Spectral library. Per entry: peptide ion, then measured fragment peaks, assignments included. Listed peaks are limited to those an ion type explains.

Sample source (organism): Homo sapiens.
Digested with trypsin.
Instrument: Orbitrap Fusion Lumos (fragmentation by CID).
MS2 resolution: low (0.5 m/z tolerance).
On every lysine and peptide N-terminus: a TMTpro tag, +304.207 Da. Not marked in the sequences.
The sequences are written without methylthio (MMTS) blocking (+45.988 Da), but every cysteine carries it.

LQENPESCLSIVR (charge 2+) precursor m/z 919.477
390.37 = 180 (a1+)
418.38 = 336 (b1+)
546.33 = 321 (b2+)
547.35 = 66 (b2+ iso1)
675.39 = 558 (b3+)
761.50 = 67 (a4+)
789.46 = 999 (b4+)
790.37 = 186 (b4+ iso1)
823.40 = 500 (y7+)
886.52 = 77 (b5+)
910.77 = 774 (precursor-H2O++)
1015.62 = 314 (b6+)
1049.51 = 933 (y9+)
1050.46 = 225 (y9+ iso1)
1102.51 = 107 (b7+)
1146.51 = 89 (y10-NH3+)
1163.60 = 483 (y10+)
1164.55 = 121 (y10+ iso1)
1251.58 = 92 (b8+)
1274.65 = 71 (y11-H2O+)
1292.59 = 484 (y11+)
1293.67 = 124 (y11+ iso1)
1364.59 = 115 (b9+)
1403.64 = 249 (y12-NH3+)
1404.72 = 77 (y12-NH3+ iso1)
1420.69 = 795 (y12+)
1421.60 = 260 (y12+ iso1)
1451.68 = 95 (b10+)
1663.86 = 281 (b12+)
1664.81 = 86 (b12+ iso1)
Probability: 99%